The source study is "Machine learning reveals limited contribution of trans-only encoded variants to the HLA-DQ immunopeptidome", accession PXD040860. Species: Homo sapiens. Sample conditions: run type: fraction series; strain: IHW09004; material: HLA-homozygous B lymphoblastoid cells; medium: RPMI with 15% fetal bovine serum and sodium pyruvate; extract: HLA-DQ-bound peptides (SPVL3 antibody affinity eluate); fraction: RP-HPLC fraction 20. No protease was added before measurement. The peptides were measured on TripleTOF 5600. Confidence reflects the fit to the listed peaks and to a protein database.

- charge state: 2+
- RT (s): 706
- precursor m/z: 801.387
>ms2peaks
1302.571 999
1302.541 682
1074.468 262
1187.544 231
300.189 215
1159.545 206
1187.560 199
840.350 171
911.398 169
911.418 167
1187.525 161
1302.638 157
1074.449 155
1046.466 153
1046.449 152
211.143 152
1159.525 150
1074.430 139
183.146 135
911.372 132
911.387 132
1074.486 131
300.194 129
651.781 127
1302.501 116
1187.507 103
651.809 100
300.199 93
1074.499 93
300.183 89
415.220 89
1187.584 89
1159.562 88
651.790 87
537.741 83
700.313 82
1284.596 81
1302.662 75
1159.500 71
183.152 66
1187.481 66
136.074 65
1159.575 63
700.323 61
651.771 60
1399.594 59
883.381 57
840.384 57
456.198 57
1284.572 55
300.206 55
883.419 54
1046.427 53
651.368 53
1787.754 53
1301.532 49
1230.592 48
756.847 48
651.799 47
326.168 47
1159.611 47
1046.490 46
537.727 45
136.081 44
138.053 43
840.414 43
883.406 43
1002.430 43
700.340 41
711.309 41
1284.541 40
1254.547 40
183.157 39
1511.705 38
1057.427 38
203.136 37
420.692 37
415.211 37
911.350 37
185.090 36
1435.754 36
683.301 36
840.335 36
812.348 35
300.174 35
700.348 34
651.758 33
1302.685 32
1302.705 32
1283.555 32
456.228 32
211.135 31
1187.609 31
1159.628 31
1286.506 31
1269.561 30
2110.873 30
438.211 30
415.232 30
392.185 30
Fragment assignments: [(203.14, "y2 +IA"), (300.19, "y3 +P"), (415.22, "y4 +D"), (711.31, "b7"), (840.35, "b8 +E"), (911.40, "b9 +A"), (456.20, "b9++"), (1074.47, "b10 +Y"), (537.73, "b10++"), (1187.54, "b11 +I"), (1302.57, "b12 +D"), (651.79, "b12++"), (700.31, "b13++ +P"), (756.85, "b14++ +I"), (1057.43, "b10-NH3"), (1284.57, "b12-H2O"), (883.41, "a9"), (1046.47, "a10"), (1159.55, "a11"), (326.17, "int(IDP)"), (136.07, "immonium Y")]
Leading candidate: GSRHGSEEAYIDPIA (confidence 0.99)
Formula: C68H104N20O25
Monoisotopic mass: 1600.7481 Da
Intensity explained: 33%
Bond coverage: 8 of 14
From protein: Linker for activation of T-cells family member 2 (LAT2, Q9GZY6)
Measured neutral mass: 1600.759 Da